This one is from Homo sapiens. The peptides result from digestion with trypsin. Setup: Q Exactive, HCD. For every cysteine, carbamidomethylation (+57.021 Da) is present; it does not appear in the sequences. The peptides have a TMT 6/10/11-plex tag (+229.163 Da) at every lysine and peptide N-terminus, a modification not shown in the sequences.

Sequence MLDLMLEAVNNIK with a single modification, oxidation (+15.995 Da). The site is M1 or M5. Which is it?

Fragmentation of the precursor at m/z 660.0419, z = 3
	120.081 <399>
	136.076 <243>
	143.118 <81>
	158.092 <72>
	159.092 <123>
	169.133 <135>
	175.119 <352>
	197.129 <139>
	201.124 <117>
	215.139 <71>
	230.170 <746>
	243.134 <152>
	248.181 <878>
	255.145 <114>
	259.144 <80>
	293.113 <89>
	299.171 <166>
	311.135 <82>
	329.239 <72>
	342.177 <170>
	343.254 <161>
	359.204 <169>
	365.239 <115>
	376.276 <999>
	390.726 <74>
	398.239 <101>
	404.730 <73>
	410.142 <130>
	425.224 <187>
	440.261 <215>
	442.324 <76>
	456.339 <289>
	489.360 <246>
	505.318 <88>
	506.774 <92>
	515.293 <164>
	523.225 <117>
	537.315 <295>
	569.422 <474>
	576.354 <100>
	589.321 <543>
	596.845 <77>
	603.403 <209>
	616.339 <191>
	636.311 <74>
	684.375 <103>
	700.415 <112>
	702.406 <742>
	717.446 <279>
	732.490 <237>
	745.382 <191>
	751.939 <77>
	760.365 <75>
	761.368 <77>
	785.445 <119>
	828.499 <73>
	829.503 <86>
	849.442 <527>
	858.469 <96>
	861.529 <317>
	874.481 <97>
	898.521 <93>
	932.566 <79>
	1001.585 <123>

Site assignment: M5 (MLDLM(ox)LEAVNNIK). The ions b3 at 589.321 and b4 at 702.406 fit M5 and not M1.

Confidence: 0.98
Assigned peaks:
  376.276 y1
  230.170 intact tag
  702.406 b4
  589.321 b3
  849.442 b5
  717.446 y4
  489.360 y2
  603.403 y3
  342.177 internal NNI
  785.445 b5-CH4SO
  700.415 y4-NH3
  898.521 b6-CH4SO